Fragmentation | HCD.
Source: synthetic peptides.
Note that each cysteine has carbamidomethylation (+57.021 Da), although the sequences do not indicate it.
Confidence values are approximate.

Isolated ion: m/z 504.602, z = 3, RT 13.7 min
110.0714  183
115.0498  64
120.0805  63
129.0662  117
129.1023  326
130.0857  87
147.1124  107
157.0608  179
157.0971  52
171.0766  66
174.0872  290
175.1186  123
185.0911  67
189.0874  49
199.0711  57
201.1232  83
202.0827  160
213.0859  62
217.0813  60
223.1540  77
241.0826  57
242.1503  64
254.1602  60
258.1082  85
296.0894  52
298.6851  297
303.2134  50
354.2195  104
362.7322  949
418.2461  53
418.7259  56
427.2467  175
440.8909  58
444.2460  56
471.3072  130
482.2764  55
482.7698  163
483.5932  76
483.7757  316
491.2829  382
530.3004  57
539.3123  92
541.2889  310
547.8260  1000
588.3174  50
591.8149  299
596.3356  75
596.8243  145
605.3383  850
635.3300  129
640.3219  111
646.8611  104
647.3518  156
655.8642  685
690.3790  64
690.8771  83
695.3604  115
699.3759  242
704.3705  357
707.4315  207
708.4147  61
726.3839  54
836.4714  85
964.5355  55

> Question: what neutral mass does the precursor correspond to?
Using (m/z − 1.00728) × 3, the mass is 1510.784 Da.

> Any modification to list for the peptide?
No, none.

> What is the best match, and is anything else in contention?
NSTDLQEPRPRAK
Confidence in the match: 0.99

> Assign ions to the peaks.
547.8260 is y9++; 362.7322 is y6++; 605.3383 is y10++; 655.8642 is y11++; 491.2829 is y8++; 129.1023 is y1-H2O+; 174.0872 is a2+; 699.3759 is y12++; 707.4315 is y6-NH3+; 427.2467 is y7++; 482.7698 is y8-NH3++; 202.0827 is b2+; 647.3518 is y11-NH3++; 596.8243 is y10-NH3++; 471.3072 is y4+; 147.1124 is y1+; 354.2195 is y6-NH3++; 646.8611 is y11-H2O++; 539.3123 is y9-NH3++; 130.0857 is y1-NH3+; 836.4714 is y7-NH3+; 258.1082 is internal QE; 690.8771 is y12-H2O++ iso1; 201.1232 is y2-NH3+; 596.3356 is y10-H2O++; 171.0766 is internal ST-H2O; 242.1503 is internal LQ; 690.3790 is y12-H2O++; 217.0813 is internal TD; 254.1602 is internal PR; 199.0711 is internal TD-H2O; 964.5355 is y8-NH3+; 482.2764 is y8-H2O++; 418.2461 is y7-H2O++; 189.0874 is internal ST

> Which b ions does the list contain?
b2.

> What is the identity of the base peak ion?
m/z 547.8260 represents y9++, namely the last 9 residues (LQEPRPRAK), charge 2+.